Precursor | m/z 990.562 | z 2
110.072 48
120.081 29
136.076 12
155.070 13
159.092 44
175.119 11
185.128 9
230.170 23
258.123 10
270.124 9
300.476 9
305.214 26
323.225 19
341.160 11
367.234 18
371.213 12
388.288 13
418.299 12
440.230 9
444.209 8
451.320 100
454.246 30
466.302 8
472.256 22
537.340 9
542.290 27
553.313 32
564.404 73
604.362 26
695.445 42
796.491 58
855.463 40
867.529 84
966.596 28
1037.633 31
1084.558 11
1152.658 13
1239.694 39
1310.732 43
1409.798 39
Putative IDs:
  LAWTVVASDAVATMLK[TMTpro] | 99%
Modified residues: a TMTpro tag on K16
Theoretical neutral mass: 1979.1086 Da
Share of listed intensity explained: 66%
Bonds covered: 13 of 15
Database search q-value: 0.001
Species: Python bivittatus
Order taken from the database: L1-A2, W3-T4
Fragment matches: immonium W = 159.092, b2 = 185.128, int(AW) = 258.123, tag ion = 305.214, y1 = 451.320, b4-18 = 454.246, b4 = 472.256, b5-18 = 553.313, y2 = 564.404, y3 = 695.445, y4 = 796.491, y5 = 867.529, y6 = 966.596, y7 = 1037.633, y8 = 1152.658, y9 = 1239.694, y10 = 1310.732, y11 = 1409.798

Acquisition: Species: Python bivittatus. Sample details: material: heart ventricle tissue; mixed: pooled feeding timepoints (TMT multiplex). Proteolytic enzyme: trypsin. Tandem mass spectra were obtained on Q Exactive HF-X. Note that fragments of known charge are reported as if singly charged.